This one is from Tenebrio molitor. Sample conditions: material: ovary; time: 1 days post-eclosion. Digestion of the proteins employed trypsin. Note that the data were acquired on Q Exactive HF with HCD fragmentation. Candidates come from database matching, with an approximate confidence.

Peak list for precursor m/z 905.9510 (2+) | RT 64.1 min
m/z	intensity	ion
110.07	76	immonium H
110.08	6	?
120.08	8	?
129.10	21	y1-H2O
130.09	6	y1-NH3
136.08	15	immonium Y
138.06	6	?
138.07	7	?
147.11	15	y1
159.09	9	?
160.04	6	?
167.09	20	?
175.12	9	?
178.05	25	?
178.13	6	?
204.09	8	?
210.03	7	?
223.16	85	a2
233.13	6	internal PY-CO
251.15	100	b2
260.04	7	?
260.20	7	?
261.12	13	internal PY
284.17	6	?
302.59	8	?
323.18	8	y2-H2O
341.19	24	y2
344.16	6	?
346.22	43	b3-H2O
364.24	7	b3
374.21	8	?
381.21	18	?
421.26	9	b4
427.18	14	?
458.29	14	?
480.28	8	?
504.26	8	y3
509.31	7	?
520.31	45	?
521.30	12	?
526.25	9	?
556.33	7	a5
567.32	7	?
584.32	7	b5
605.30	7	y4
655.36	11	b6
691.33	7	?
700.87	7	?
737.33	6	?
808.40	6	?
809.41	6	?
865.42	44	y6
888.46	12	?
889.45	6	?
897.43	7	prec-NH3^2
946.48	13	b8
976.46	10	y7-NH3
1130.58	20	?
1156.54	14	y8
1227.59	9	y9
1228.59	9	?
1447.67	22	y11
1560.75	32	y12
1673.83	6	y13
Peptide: HLLGYAYQPYTYH[+57.0215]K
Confidence: 75%
Observed mass: 1809.887 Da